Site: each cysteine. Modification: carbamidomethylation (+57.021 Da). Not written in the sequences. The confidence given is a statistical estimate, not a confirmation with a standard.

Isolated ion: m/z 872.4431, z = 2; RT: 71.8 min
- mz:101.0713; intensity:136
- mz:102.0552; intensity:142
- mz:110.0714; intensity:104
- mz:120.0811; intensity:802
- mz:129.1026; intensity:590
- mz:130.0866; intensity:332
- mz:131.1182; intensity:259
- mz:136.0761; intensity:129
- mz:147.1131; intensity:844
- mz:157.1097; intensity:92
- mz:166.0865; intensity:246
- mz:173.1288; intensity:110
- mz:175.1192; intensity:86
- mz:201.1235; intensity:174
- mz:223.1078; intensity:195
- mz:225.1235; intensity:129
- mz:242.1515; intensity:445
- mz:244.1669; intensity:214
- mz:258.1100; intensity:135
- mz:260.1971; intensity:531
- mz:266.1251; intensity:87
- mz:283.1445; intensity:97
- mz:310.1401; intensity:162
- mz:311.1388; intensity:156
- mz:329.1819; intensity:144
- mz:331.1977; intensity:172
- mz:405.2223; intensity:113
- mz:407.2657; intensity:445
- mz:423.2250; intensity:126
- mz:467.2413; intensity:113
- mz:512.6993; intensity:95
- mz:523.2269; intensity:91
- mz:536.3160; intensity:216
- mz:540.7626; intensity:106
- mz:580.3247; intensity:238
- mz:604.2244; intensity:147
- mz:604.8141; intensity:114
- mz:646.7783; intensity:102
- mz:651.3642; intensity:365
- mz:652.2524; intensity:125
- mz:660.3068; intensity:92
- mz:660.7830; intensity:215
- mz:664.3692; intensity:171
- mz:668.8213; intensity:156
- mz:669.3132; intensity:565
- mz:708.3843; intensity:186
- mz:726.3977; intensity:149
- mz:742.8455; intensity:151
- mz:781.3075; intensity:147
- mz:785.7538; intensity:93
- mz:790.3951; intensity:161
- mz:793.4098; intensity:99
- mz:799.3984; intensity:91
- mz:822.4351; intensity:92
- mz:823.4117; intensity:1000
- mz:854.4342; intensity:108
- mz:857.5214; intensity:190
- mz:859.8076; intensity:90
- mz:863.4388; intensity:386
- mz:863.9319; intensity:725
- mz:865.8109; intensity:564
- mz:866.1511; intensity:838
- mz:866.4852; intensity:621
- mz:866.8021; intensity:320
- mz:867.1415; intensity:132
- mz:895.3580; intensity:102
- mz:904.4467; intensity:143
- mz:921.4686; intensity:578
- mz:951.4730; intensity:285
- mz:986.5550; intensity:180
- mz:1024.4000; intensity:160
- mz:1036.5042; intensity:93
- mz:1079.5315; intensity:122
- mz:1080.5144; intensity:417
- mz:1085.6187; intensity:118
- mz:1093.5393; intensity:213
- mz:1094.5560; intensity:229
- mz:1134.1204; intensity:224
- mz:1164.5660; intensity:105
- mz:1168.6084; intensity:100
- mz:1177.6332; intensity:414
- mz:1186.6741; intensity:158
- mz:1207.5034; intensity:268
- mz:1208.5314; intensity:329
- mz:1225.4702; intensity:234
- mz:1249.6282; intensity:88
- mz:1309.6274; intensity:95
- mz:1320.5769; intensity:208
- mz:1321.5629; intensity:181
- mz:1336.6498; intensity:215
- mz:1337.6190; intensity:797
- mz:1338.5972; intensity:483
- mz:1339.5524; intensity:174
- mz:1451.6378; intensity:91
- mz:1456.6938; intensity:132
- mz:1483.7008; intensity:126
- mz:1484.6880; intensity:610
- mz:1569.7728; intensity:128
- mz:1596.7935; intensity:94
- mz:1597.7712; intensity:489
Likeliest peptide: RFYLAGN[+0.9840]QEQEFLK (very high)
Theoretical neutral mass: 1742.8628 Da
Precursor error: +5.1 ppm
Measured neutral mass: 1742.872 Da
Stretches of unproven order: R1-Y3
Annotation: 101.0713 [imm(Q)]; 102.0552 [imm(E)]; 120.0811 [imm(F)]; 129.1026 [y1-H2O]; 130.0866 [y1-NH3]; 136.0761 [imm(Y)]; 147.1131 [y1]; 242.1515 [int LAG]; 258.1100 [int QE]; 260.1971 [y2]; 283.1445 [int FY-CO]; 311.1388 [int FY]; 407.2657 [y3]; 467.2413 [b3]; 536.3160 [y4]; 540.7626 [b9^2]; 580.3247 [b4]; 651.3642 [b5]; 660.3068 [b11-H2O^2]; 664.3692 [y5]; 669.3132 [b11^2]; 708.3843 [b6]; 742.8455 [b12^2]; 793.4098 [y6]; 799.3984 [b13^2]; 823.4117 [b7]; 863.4388 [prec-H2O^2]; 863.9319 [prec-NH3^2]; 904.4467 [y7-NH3]; 921.4686 [y7]; 951.4730 [b8]; 1036.5042 [y8]; 1080.5144 [b9]; 1164.5660 [y10]; 1309.6274 [a11]; 1320.5769 [b11-NH3]; 1337.6190 [b11]; 1456.6938 [a12]; 1484.6880 [b12]; 1569.7728 [y13-H2O]; 1597.7712 [b13]

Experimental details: Conditions of this sample: material: tempeh; extract: SDS lysate, S-Trap tryptic peptides. Proteolytic enzyme: trypsin. The fragmentation method was HCD, and the measurements were made on Orbitrap Exploris 480.